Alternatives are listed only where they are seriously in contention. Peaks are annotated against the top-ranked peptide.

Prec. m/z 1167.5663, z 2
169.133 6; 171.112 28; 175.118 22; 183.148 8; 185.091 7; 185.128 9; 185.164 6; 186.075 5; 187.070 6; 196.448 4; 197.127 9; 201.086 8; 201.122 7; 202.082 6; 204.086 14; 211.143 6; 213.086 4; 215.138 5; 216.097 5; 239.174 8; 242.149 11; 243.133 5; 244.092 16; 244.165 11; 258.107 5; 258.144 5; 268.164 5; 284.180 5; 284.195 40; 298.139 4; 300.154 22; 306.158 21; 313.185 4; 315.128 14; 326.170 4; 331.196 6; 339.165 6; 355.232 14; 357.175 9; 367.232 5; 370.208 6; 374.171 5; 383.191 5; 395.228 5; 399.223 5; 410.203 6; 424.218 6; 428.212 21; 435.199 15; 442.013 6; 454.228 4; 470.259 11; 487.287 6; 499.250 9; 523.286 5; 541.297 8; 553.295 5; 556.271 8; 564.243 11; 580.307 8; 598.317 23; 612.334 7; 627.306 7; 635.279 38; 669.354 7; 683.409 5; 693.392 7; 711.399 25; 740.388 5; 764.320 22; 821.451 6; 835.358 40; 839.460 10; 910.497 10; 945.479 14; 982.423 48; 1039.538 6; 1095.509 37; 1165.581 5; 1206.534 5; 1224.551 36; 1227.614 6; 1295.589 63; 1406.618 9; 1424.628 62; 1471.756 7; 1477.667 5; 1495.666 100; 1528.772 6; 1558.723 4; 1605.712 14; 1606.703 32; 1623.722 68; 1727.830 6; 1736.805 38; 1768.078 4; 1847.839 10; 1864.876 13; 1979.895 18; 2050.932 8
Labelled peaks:
m/z 1495.67: y13
m/z 1623.72: y14
m/z 1295.59: y11
m/z 1424.63: y12
m/z 982.42: y8
m/z 835.36: y7
m/z 284.20: b3
m/z 635.28: y5
m/z 1736.81: y15
m/z 1095.51: y9
m/z 1224.55: y10
m/z 1606.70: y14-17
m/z 171.11: b2
m/z 711.40: b7
m/z 598.32: b6
m/z 300.15: internal LAD
m/z 764.32: y6
m/z 175.12: y1
m/z 306.16: y2
m/z 428.21: internal LADQ
m/z 1979.90: y17
m/z 244.09: internal DQ
m/z 435.20: y3
m/z 355.23: b4
m/z 315.13: internal ADQ
m/z 1605.71: y14-18
m/z 1864.88: y16
m/z 564.24: y4
m/z 242.15: internal QL
m/z 470.26: b5
m/z 910.50: b9
m/z 839.46: b8
m/z 1847.84: y16-17
m/z 185.13: internal LA
m/z 1406.62: y12-18
m/z 357.18: internal DQL
m/z 2050.93: y18
m/z 201.09: internal AE
m/z 580.31: b6-18
m/z 693.39: b7-18
m/z 1039.54: b10
m/z 187.07: internal AD
m/z 821.45: b8-18
m/z 370.21: internal QLQ
m/z 243.13: internal EL
m/z 215.14: internal EL-28
m/z 1206.53: y10-18
m/z 399.22: internal VLAD
m/z 216.10: internal DQ-28
m/z 1477.67: y13-18
m/z 683.41: a7
m/z 313.19: internal LQA
Call: AVLADQLQAEAELFAEAEEMR, probability 99%
Mods: none; Formula: C100H160N26O36S; Cleavages seen: 19 of 20; From protein: Myosin-10-like (myh14, A0A671X9Y8); Organism: Sparus aurata; Neutral mass: 2333.118 Da

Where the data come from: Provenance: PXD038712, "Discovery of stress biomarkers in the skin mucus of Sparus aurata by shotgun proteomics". This sample is of Sparus aurata origin. Conditions of this sample: material: skin mucus; treatment: hypoxia. Peptides were produced with trypsin as the protease. The instrument used was Q Exactive.